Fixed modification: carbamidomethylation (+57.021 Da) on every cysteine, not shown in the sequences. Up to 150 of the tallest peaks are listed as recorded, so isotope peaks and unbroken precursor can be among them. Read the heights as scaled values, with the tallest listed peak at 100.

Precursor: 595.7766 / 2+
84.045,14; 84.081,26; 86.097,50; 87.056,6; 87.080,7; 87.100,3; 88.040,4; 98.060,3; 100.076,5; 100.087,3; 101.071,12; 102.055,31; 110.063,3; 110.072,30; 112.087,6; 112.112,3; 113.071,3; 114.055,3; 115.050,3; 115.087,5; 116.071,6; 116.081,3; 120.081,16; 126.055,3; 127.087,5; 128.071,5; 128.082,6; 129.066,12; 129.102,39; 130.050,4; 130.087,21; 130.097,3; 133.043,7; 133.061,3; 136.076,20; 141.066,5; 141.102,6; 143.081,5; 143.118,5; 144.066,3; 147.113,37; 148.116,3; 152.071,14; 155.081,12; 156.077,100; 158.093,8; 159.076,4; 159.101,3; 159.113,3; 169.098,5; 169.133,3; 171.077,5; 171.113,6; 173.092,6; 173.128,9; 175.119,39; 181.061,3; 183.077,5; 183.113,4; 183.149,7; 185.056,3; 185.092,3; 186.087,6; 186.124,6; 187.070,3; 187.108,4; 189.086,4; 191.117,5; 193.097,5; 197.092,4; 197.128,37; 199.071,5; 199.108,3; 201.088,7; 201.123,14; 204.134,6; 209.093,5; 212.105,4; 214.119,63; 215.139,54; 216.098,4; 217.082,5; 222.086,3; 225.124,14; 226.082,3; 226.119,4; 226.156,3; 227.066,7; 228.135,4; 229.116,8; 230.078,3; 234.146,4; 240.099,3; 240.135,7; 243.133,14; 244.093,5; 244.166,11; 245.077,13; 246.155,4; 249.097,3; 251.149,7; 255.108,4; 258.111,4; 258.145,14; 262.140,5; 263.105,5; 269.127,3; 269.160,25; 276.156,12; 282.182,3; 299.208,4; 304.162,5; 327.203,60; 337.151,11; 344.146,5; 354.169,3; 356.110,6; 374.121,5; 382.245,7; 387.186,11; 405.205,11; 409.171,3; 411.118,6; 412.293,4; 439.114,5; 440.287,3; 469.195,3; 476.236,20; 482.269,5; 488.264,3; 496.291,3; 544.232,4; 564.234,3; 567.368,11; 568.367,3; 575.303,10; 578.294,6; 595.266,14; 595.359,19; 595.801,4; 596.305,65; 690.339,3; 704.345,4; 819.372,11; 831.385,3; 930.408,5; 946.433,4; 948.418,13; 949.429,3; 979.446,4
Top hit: EIEDEVAEEK
Confidence: near certain
Formula: C49H79N11O23
Calculated monoisotopic mass: 1189.5350 Da
Mass error: +3.0 ppm
Explained intensity: 29%
Cleavages seen: 7 of 9
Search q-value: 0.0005
Protein match: ARID domain-containing protein (let-526, J7SA49)
Species: Caenorhabditis elegans
Order not shown by the fragments: E1-I2, A7-E8
Labelled peaks:
mz,ion
147.113,y1
276.156,y2
476.236,y4
575.303,y5
704.345,y6
819.372,y7
948.418,y8
243.133,b2
129.102,y1-18
130.087,y1-17
258.145,y2-18
387.186,y3-18
930.408,y8-18
225.124,b2-18
354.169,b3-18
469.195,b4-18
102.055,a1
215.139,a2
344.146,int(DEV)
356.110,int(EDE-18)
374.121,int(EDE)
84.045,imm(E-18)
84.081,imm(K-17)
86.097,imm(L/I)
88.040,imm(D)
87.100,imm(L/I) iso1
148.116,y1 iso1
949.429,y8 iso1

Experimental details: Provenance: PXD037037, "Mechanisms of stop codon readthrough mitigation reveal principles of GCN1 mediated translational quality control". The study's record names Caenorhabditis elegans and Homo sapiens. Protein cleavage by trypsin. The instrument in this experiment was Q Exactive HF; ions were fragmented by HCD.